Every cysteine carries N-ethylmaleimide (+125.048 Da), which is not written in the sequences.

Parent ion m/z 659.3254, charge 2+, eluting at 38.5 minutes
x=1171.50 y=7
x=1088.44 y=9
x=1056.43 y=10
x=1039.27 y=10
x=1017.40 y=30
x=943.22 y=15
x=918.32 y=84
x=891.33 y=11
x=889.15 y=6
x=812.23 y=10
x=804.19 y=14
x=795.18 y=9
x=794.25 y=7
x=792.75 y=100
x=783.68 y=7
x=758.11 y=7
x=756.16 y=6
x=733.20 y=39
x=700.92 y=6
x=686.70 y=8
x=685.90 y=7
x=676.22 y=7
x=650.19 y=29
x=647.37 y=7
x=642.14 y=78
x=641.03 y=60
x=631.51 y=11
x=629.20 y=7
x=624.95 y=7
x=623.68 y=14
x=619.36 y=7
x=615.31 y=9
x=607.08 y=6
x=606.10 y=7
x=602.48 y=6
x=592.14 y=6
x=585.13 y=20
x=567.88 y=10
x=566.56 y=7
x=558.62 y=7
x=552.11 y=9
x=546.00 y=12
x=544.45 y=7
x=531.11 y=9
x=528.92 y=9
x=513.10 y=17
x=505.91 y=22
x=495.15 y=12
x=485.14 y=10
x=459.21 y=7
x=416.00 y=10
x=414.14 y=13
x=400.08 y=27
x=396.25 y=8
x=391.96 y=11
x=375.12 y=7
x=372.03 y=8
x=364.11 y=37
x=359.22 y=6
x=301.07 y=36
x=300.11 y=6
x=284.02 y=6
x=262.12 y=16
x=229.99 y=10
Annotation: 262.12 y2 +DK, 375.12 y3 +I, 619.36 y5 +IM, 676.22 y6 +G, 733.20 y7 +G, 804.19 y8 +A, 918.32 y9 +N, 1017.40 y10 +V, 1088.44 y11 +A, 229.99 b2 +ND, 301.07 b3 +A, 400.08 b4 +V, 585.13 b6 +NA, 642.14 b7 +G, 812.23 b9 +GI, 943.22 b10 +M, 1056.43 b11 +I, 1171.50 b12 +D, 284.02 b3-NH3, 794.25 b9-H2O, 795.18 b9-NH3, 1039.27 b11-NH3, 372.03 a4, 650.19 precursor-H2O^2+
Plausible peptides:
1. NDAVNAGGIMIDK, 0.99
Calculated monoisotopic mass: 1316.6395 Da | Error: -2.4 ppm | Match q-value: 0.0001 | Measured neutral mass: 1316.636 Da | Order not fixed by the main ion series: N1-D2

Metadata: The enzyme used for digestion was trypsin. Fragmentation by CID; spectra measured on Orbitrap Fusion Lumos. MS2 resolution: low (0.5 m/z tolerance).